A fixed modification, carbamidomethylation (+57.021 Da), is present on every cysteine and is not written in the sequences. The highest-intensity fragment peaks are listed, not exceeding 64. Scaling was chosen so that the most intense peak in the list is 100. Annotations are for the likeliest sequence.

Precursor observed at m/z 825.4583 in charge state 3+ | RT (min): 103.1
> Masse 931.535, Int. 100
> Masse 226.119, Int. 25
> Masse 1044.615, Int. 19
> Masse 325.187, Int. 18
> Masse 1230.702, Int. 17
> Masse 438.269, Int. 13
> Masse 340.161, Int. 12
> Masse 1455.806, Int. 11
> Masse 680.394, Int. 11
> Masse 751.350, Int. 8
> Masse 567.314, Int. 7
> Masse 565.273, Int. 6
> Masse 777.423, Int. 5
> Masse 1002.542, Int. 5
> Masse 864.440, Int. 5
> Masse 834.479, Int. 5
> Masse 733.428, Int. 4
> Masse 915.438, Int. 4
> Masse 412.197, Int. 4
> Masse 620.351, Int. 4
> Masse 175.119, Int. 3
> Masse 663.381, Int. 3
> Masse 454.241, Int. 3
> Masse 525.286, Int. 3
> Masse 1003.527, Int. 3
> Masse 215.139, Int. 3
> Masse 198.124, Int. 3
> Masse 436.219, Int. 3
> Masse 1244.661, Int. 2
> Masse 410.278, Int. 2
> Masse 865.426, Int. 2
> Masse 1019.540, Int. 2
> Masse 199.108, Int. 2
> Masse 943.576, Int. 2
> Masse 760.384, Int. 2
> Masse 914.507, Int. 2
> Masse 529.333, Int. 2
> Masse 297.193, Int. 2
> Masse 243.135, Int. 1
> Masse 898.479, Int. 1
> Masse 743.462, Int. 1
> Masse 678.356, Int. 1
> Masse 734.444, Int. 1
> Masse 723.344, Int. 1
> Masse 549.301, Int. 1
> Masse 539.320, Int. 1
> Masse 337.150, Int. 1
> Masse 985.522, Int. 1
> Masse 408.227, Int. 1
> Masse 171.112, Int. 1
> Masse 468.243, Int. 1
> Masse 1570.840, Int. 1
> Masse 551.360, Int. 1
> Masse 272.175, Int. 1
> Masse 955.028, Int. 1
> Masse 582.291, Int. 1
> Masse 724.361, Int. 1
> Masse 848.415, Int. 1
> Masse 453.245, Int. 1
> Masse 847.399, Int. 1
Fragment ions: 171.11: internal PT-28; 175.12: y1; 198.12: internal PQ-28; 199.11: internal PT; 215.14: a2; 226.12: internal PQ; 243.14: b2; 325.19: internal PQV; 340.16: internal PQN; 412.20: internal PQW; 438.27: internal PQVL; 453.25: internal LPQN; 468.24: b4; 539.32: a5; 549.30: b5-18; 565.27: internal PQNPQ; 567.31: b5; 620.35: y5; 663.38: internal PQVLPQ; 680.39: b6; 733.43: y6; 751.35: internal PQNPQW; 834.48: y7; 914.51: y8-17; 931.54: y8; 1019.54: b9; 1044.62: y9; 1230.70: y10; 1244.66: b11; 1455.81: y12
Possible identities:
1. LEPQVLPQNPQWLPTLNAFIR | 0.99
Modifications: none
Theoretical neutral mass: 2473.3482 Da
Error: +2.0 ppm
Bonds covered: 12 of 20
Protein: Uncharacterized protein (SMACR_02207, A0A8S8ZN32)
Organism: Sordaria macrospora
Measured neutral mass: 2473.353 Da
Order not fixed by the main ion series: L1-E2, P3-Q4, P7-N9, P10-Q11, N17-I20

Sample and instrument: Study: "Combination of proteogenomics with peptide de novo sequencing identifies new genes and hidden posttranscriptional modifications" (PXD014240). The biological source of the sample is Sordaria macrospora. Experimental condition: strain: R19027 (wild type); genotype: wild type; genome: PRJNA391581; material: mycelium; time: 7 days; medium: BMM liquid medium; method: trypsin digestion, pH 8. For digestion, trypsin was used.